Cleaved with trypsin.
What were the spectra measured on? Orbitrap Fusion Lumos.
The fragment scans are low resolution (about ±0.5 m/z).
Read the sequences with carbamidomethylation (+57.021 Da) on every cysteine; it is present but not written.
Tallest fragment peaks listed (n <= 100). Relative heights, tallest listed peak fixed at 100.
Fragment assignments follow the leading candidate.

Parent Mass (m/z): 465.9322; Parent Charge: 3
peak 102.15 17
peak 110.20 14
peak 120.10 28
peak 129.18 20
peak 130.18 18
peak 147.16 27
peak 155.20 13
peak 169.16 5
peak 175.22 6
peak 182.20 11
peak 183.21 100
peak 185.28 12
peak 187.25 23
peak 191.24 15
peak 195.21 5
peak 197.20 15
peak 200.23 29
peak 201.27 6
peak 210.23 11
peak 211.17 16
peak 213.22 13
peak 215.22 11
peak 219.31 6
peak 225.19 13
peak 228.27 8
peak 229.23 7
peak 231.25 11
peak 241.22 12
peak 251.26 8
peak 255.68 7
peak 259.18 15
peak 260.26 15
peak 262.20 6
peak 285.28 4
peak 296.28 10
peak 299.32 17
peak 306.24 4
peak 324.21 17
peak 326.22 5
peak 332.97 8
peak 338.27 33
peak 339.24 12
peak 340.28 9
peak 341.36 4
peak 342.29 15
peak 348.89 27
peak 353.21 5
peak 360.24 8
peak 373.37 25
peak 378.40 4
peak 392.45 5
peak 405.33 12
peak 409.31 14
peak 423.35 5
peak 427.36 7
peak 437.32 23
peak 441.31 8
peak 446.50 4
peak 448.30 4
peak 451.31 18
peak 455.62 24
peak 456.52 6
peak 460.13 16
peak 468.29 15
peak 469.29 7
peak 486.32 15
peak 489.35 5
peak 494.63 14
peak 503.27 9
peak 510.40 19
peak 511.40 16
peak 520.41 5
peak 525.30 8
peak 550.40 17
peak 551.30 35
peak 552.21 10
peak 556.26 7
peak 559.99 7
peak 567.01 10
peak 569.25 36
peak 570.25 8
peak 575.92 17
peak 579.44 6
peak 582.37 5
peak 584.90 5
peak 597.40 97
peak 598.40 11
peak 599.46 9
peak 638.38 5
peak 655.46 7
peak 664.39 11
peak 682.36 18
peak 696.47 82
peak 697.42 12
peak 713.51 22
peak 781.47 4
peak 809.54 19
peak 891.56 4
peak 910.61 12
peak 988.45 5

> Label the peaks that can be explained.
mz,ion
597.40,y5
696.47,y6
569.25,b5-H2O or b10²⁺
147.16,y1
348.89,y6²⁺
373.37,y3
187.25,y3²⁺
129.18,y1-H2O
510.40,y4
809.54,y7
682.36,b6-H2O
299.32,y5²⁺
211.17,b2-NH3
460.13,p-H2O³⁺
468.29,b4-H2O
260.26,y2
486.32,b4
110.20,imm(H)
405.33,y7²⁺
697.42,y6 13C
910.61,y8
598.40,y5 13C
228.27,b2
255.68,y4²⁺
579.44,y5-H2O
520.41,y9²⁺
584.90,y10²⁺
781.47,b7-H2O

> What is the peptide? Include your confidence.
QVEETLVSHLLK [almost certain, 99%]